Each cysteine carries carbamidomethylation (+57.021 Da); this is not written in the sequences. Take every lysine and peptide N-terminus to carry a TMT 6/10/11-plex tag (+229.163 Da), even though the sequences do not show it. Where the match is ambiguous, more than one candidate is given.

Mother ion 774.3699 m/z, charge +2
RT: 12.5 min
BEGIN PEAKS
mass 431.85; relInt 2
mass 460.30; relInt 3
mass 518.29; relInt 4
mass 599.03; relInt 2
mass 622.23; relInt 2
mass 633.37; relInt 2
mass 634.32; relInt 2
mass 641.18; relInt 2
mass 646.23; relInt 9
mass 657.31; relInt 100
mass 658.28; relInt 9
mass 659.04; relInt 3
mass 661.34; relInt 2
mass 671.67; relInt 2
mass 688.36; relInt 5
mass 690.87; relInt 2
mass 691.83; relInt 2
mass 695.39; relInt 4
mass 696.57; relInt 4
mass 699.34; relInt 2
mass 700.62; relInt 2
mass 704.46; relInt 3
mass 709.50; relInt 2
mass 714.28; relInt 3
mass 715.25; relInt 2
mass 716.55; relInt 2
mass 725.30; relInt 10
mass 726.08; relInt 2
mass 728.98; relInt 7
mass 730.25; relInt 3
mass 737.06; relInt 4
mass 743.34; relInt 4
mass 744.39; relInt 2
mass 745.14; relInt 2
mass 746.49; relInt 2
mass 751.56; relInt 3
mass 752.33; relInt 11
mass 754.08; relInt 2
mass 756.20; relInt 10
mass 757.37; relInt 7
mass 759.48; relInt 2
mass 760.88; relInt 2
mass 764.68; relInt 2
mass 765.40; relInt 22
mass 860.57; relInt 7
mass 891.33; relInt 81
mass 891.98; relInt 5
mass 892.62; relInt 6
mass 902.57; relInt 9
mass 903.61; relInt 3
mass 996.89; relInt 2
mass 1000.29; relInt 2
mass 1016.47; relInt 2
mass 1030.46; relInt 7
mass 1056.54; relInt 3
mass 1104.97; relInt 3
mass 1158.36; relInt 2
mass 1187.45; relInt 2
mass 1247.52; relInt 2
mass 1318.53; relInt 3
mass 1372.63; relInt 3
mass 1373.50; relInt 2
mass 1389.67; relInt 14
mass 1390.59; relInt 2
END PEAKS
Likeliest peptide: ACAEDDPQLSGR [moderate, 80%]
Measured neutral mass: 1546.725 Da
Assigned peaks: y6 = 657.31, y11 = 1247.52, b4 = 661.34, b6 = 891.33, parent-H2O^2+ = 765.40, y6 isotope = 658.28

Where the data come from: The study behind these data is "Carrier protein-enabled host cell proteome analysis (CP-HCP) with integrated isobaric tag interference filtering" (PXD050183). Taxonomy: Escherichia coli. Sample details: strain: DH5-alpha; material: cell lysate digest; medium: LB broth. The proteins were cleaved with trypsin. Instrument: Orbitrap Fusion, CID. Fragments were measured at unit resolution, so match them within 0.5 m/z.